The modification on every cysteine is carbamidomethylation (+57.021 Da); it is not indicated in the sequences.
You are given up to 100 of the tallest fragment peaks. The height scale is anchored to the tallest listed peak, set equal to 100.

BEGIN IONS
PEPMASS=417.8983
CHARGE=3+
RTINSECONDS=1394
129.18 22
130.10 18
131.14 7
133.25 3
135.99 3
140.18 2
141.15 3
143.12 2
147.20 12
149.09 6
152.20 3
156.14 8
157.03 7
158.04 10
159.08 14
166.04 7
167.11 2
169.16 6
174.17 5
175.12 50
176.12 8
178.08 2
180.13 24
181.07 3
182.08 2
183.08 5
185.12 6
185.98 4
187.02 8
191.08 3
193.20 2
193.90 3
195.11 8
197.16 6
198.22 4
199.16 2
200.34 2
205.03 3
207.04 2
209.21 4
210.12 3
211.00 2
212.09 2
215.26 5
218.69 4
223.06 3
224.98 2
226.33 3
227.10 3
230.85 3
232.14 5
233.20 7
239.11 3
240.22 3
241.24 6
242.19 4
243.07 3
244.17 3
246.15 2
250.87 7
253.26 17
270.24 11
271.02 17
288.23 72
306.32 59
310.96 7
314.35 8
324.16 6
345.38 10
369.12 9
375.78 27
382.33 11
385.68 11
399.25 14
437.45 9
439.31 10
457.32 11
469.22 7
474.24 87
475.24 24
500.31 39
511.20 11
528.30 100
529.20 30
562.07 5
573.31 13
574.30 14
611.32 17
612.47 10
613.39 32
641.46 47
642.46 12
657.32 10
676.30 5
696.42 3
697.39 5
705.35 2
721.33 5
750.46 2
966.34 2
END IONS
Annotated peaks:
175.12 → y1
288.23 → y2
474.24 → y4
611.32 → y5
306.32 → y5++
270.24 → b2
399.25 → b3
528.30 → b4
641.46 → b5
158.04 → y1-NH3
457.32 → y4-NH3
253.26 → b2-NH3
511.20 → b4-NH3
500.31 → a4
475.24 → y4 isotope
529.20 → b4 isotope
642.46 → b5 isotope
Likeliest peptide: LREELHGEIR - confident
Mods: none | Mass error: -0.1 ppm | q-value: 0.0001 | Protein match: NAD-specific glutamate dehydrogenase (gdh, A0R1C2) | Protein's organism: Mycolicibacterium smegmatis | Neutral mass: 1250.673 Da

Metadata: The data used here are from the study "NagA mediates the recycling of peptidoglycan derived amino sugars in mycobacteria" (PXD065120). The specimen is from Mycolicibacterium smegmatis. Sample details: material: whole cells; medium: Middlebrook 7H9; time: mid-exponential phase (OD600 0.8); genotype: nagA deletion mutant. The peptides come from proteins digested with trypsin. Instrument = Orbitrap Fusion. Expect fragment mass errors of up to 0.5 m/z.